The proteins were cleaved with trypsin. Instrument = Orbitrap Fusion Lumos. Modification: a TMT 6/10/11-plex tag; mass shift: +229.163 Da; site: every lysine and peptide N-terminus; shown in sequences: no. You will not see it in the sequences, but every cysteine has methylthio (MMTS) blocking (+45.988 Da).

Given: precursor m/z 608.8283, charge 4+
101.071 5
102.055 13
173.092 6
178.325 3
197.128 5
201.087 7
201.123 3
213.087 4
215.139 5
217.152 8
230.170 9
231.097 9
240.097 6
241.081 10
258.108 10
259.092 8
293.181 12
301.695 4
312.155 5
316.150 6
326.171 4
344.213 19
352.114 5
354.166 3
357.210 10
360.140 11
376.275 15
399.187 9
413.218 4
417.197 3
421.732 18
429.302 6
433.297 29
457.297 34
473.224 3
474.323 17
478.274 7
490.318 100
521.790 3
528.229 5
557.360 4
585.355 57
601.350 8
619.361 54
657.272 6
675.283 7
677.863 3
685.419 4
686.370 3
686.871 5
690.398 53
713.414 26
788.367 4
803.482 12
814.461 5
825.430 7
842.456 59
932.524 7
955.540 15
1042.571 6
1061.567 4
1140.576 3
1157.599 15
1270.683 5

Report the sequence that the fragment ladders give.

The 4+ precursor ion, m/z 608.8283, has neutral mass 2431.284 Da.

Here is the y series, read from the C-terminus and starting from water plus a proton (19.018):
y1 376.275: +357.257 = K(+229.16)
y2 433.297: +57.022 = G
y3 490.318: +57.021 = G
y4 619.361: +129.043 = E
y5 690.398: +71.037 = A
y6 803.482: +113.084 = L/I
y7 932.524: +129.042 = maybe E
y8 1061.567: +129.043 = E
From the final y ion to the whole peptide (MH+): 1370.72 = a gap, not read here

For the b series, read from the N-terminus and start from a proton (1.007):
b1 344.213: +343.206 = N with the terminal +229.16
b2 457.297: +113.084 = L/I
b3 585.355: +128.058 = Q
b4 713.414: +128.059 = Q
b5 842.456: +129.042 = E
b6 955.540: +113.084 = L/I
b7 1042.571: +87.031 = S
b8 1157.599: +115.028 = D
b9 1270.683: +113.084 = L/I

Across the two ladders, b 1270.683 to the complement of y 1061.567: 101.05 = T

Together the steps give NLQQELSDLTE[129.042]LAEGGK, with each open stretch written as its mass. Mass does not tell L from I, so L stands for either.

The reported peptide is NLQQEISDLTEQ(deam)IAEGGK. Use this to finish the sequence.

- Q(deam): calculated 129.043, observed 129.042
Total: 2431.285 Da calculated, 2431.284 Da from the precursor.

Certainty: 95%
Marked peaks:
imm. Q: 101.071
imm. E: 102.055
AE-CO internal: 173.092
LT-H2O internal: 197.128
AE internal: 201.087
IS internal: 201.123
TE-H2O internal: 213.087
LT internal: 215.139
y2²⁺: 217.152
cleaved tag: 230.170
TE internal: 231.097
QE-H2O internal: 240.097
EQ(deam)-H2O internal: 241.081
QE internal: 258.108
EQ(deam) internal: 259.092
ISD internal: 316.150
b1: 344.213
TEQ(deam) internal: 360.140
y1: 376.275
SDLT internal: 417.197
a2: 429.302
y2: 433.297
b2: 457.297
LTEQ(deam) internal: 473.224
y3: 490.318
a3: 557.360
b3: 585.355
y4-H2O: 601.350
y4: 619.361
a4: 685.419
y5: 690.398
b4: 713.414
y6: 803.482
a5: 814.461
b5-NH3: 825.430
b5: 842.456
y7: 932.524
b6: 955.540
b7: 1042.571
y8: 1061.567
b8-NH3: 1140.576
b8: 1157.599
b9: 1270.683